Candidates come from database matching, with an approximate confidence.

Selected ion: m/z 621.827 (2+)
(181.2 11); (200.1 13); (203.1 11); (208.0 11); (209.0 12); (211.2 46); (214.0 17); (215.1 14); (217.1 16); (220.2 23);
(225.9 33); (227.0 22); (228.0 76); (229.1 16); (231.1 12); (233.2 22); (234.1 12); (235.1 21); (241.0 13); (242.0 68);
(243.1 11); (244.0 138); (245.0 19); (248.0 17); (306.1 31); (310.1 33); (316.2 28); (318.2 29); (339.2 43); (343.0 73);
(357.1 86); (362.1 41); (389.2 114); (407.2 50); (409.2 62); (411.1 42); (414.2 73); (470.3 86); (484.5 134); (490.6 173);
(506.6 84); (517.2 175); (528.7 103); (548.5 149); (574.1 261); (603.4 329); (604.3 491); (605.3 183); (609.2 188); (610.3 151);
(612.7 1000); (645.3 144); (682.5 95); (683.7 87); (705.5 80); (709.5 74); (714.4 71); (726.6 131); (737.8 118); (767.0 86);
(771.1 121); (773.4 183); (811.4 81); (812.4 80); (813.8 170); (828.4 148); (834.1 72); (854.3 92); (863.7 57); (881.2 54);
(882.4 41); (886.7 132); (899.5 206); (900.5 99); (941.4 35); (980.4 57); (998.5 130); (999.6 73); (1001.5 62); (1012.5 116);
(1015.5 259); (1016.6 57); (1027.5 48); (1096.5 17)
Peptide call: VQELQQGAFGR[Label:13C(6)15N(4)] - almost certain, 99%
Molecular formula: C47[13C]6H85N13[15N]4O17 | Explained intensity: 33% | Bonds covered: 7 of 10 | From protein: ATP-dependent RNA helicase DDX54 (DDX54, Q8TDD1) | Species: Homo sapiens | Neutral mass: 1241.639 Da | Order taken from the database: V1-Q2, G7-A8, G10-R11
Assigned peaks: y2 (242.0), y3 (389.2), y5 (517.2), y6 (645.3), y7 (773.4), y9 (1015.5), b3 (357.1), b4 (470.3), b8 (854.3), b9 (1001.5), y9-NH3 (998.5), b2-NH3 (211.2), b3-H2O (339.2), b6-NH3 (709.5), a2 (200.1), prec-H2O++ (612.7), y9-NH3 isotope (999.6), y9 isotope (1016.6)

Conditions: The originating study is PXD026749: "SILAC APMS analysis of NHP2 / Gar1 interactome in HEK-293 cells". The sample material stems from Homo sapiens. Enzyme used for proteolysis: trypsin. Data were collected on LTQ Orbitrap Elite. MS2 resolution: low (0.5 m/z tolerance).